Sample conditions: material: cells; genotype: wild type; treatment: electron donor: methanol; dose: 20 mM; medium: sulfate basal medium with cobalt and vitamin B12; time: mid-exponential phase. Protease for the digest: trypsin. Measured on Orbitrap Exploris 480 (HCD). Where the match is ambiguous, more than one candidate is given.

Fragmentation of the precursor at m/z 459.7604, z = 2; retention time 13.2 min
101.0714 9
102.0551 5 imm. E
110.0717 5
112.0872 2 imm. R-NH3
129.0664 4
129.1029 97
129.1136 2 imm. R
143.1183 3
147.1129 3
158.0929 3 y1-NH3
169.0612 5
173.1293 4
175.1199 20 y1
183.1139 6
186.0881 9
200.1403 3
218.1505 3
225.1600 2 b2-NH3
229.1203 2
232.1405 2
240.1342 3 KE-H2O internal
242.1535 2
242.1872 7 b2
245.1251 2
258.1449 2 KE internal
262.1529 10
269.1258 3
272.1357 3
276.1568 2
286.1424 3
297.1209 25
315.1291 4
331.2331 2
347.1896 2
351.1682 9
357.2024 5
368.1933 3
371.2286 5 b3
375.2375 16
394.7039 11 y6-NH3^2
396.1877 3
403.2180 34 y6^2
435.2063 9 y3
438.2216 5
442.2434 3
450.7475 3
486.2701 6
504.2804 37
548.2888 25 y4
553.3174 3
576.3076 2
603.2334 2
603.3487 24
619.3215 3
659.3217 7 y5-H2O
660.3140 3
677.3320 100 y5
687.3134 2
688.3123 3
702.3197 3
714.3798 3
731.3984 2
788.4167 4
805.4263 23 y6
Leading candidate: IKELMER [0.95]
Modifications: none
Intensity explained: 42%
Backbone bonds with an ion: 5 of 6
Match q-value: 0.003
Observed mass: 917.506 Da
Another precursor seems to contribute: EGQVELSR (2+, m/z 459.24): y2 262.1529, b3 315.1291, y3 375.2375, y4 504.2804, y5 603.3487